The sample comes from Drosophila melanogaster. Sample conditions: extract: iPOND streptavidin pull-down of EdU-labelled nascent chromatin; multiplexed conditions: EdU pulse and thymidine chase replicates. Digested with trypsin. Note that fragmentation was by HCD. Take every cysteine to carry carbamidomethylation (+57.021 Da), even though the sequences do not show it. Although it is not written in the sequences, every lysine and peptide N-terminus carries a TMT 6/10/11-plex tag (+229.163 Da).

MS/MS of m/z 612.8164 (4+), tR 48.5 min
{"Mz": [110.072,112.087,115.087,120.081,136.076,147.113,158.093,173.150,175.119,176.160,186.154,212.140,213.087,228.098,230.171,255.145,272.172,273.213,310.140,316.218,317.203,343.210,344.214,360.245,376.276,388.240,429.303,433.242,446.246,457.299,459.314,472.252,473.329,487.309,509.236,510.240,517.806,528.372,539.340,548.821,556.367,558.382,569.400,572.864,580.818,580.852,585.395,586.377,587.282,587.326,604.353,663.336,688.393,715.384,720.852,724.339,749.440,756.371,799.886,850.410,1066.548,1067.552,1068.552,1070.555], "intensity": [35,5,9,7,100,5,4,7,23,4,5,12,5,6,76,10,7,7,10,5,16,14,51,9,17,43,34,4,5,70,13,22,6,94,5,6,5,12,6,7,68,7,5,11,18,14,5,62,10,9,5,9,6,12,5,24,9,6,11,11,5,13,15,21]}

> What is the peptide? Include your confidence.
SAVVYTSADEKDHDEAPR
Confidence: 99%

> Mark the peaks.
immonium H 110.072
immonium R-NH3 112.087
immonium Y 136.076
y(1)-NH3 158.093
y(1) 175.119
cleaved tag 230.171
y(2)-NH3 255.145
y(2) 272.172
b(1) 317.203
y(3) 343.210
a(2) 360.245
b(2) 388.240
a(3) 459.314
y(4) 472.252
b(3) 487.309
a(4) 558.382
b(4) 586.377
y(5) 587.282
y(9) 2+ 663.336
y(10) 2+ 720.852
y(6) 724.339
b(5) 749.440
y(11) 2+ 756.371
y(12) 2+ 799.886
y(13) 2+ 850.410